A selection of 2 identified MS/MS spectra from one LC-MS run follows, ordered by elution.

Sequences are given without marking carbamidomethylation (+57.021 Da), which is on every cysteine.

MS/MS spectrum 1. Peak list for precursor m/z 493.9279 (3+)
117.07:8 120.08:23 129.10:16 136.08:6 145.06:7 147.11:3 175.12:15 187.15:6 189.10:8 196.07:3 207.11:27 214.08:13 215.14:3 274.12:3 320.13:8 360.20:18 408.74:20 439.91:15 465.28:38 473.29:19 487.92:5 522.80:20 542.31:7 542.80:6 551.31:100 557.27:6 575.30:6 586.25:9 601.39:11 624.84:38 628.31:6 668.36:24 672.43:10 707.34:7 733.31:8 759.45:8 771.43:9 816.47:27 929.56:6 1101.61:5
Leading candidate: GSSFGDLGSAKLGQR
Match confidence: 99%
Mods: none
Bonds covered: 11 of 14
Source protein: Arf-GAP domain and FG repeat-containing protein 2 (AGFG2, O95081)
Location: 434-448
Annotation: 175.12 = y1, 360.20 = y3, 473.29 = y4, 601.39 = y5, 759.45 = y7, 816.47 = y8, 408.74 = y8++, 929.56 = y9, 465.28 = y9++, 522.80 = y10++, 1101.61 = y11, 551.31 = y11++, 624.84 = y12++, 668.36 = y13++, 145.06 = b2, 542.31 = y11-H2O++, 542.80 = y11-NH3++, 214.08 = b3-H2O, 117.07 = a2, 487.92 = p-H2O+++, 320.13 = int(FGD), 120.08 = F immonium

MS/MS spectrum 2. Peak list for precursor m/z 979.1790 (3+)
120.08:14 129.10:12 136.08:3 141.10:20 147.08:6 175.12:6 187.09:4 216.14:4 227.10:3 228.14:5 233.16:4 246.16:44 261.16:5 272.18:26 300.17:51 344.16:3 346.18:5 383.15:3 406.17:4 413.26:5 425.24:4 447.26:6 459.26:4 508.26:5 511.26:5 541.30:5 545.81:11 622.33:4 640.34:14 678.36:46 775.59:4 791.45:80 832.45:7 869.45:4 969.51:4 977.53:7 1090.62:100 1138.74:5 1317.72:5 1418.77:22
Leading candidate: (carb)-EVVFLQSRGNEVCRKIWLGLFDAR
Match confidence: 90%
Mods: carbamylation on the N-terminus
Bonds covered: 7 of 23
Source protein: Arf-GAP domain and FG repeat-containing protein 2 (AGFG2, O95081)
Location: 95-118
Annotation: 175.12 = y1, 246.16 = y2, 508.26 = y4, 678.36 = y6, 791.45 = y7, 977.53 = y8, 1090.62 = y9, 545.81 = y9++, 344.16 = y3-NH3, 261.16 = int(FL), 272.18 = int(IW-CO), 300.17 = int(IW), 413.26 = int(IWL), 120.08 = F immonium

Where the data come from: Species: Homo sapiens. Fragmented by HCD.